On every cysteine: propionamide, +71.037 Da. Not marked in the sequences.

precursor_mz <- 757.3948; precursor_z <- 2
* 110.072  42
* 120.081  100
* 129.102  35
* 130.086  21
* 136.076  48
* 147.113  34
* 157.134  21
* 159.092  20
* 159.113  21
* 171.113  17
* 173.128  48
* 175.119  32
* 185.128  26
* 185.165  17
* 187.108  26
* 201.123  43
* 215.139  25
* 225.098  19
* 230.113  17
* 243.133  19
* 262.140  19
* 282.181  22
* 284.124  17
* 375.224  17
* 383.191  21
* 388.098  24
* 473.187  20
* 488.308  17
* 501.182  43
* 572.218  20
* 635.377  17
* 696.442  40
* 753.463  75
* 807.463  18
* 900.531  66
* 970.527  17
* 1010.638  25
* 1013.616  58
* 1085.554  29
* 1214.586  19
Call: VSLEDYTAFLIDK
Conf.: 99%
Alternative assignments: -
Monoisotopic mass: 1512.7712 Da | Precursor error: +2.6 ppm | Backbone bonds with an ion: 10 of 12 | Measured neutral mass: 1512.775 Da | Cleavage: one end was not made by the enzyme | Stretches of unproven order: V1-S2, T7-A8
Assignments: 147.11 [y1 +K]; 262.14 [y2 +D]; 375.22 [y3 +I]; 488.31 [y4 +L]; 635.38 [y5 +F]; 807.46 [y7 +TA]; 970.53 [y8 +Y]; 1085.55 [y9 +D]; 1214.59 [y10 +E]; 187.11 [b2 +VS]; 129.10 [y1-H2O]; 130.09 [y1-NH3]; 282.18 [b3-H2O]; 159.11 [a2]; 120.08 [immonium F]; 136.08 [immonium Y]

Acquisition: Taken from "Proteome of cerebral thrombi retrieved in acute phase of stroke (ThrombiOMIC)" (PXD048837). The sample was sourced from Homo sapiens. Sample details: material: cerebral thrombus; clinical group: acute ischemic stroke with large vessel occlusion; treatment: mechanical thrombectomy; extract: gel portion 130-40 kDa, in-gel tryptic digest. Digestion was done with trypsin. Spectra from Q Exactive, fragmentation method HCD.